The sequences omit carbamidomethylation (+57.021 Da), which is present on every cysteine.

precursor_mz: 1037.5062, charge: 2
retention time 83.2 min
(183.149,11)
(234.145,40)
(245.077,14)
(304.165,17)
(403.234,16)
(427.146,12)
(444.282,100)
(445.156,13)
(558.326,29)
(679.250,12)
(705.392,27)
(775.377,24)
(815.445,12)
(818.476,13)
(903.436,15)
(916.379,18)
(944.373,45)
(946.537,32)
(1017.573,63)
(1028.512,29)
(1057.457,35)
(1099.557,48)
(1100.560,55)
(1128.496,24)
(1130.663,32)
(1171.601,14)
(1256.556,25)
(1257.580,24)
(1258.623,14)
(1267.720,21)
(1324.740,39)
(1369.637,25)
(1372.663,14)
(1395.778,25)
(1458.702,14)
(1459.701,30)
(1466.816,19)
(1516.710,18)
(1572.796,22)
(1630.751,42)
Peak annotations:
  234.145 y(2) +SK
  444.282 y(4) +PL
  558.326 y(5) +N
  705.392 y(6) +F
  818.476 y(7) +L
  946.537 y(9) +GA
  1017.573 y(10) +A
  1130.663 y(11) +I
  1267.720 y(12) +H
  1324.740 y(13) +G
  1395.778 y(14) +A
  1466.816 y(15) +A
  815.445 y(16)^2 +Y
  445.156 b(4)
  679.250 b(6) +YA
  944.373 b(9) +AGH
  1057.457 b(10) +I
  1128.496 b(11) +A
  1256.556 b(13) +GA
  1369.637 b(14) +L
  1516.710 b(15) +F
  1630.751 b(16) +N
  427.146 b(4)-H2O
  916.379 a(9)
  1028.512 precursor-H2O^2
  245.077 internal-DE
Interpretation: EADEYAAGHIAGALFNPLSK
Chance of being right: 90%
Modifications: none; Formula: C93H140N24O30; Intensity explained: 71%

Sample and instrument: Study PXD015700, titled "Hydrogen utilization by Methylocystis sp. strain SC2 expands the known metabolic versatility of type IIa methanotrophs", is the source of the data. The sample originates from Methylocystis hydrogenophila. Conditions of this sample: strain: SC2; material: cells. The proteins were cleaved with trypsin. The data come from Q Exactive.